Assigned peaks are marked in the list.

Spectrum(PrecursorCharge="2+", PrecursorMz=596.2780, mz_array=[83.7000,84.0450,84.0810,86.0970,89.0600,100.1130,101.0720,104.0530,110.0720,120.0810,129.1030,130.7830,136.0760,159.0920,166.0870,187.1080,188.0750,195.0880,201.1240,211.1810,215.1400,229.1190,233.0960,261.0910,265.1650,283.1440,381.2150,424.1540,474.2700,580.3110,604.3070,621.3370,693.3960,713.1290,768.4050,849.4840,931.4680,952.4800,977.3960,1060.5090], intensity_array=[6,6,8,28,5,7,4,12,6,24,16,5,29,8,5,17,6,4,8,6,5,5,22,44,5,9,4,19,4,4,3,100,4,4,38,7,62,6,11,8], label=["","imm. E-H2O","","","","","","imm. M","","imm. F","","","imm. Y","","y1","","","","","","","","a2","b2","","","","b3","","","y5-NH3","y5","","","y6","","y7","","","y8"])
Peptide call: MEYFPTTRF (prob. 0.99)
Modifications: none; Calculated mass: 1190.5430 Da; Mass error: -1.3 ppm; Bond coverage: 5 of 8; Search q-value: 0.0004; From protein: 5'-3' exonuclease PLD4 (PLD4, Q96BZ4); Position in protein: 340-348; Order not shown by the fragments: P5-R8

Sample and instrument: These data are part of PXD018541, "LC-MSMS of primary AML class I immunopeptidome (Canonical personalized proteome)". Source organism: Homo sapiens. Note that the peptides were measured with no protease digestion. Tandem mass spectra were obtained on Q Exactive HF.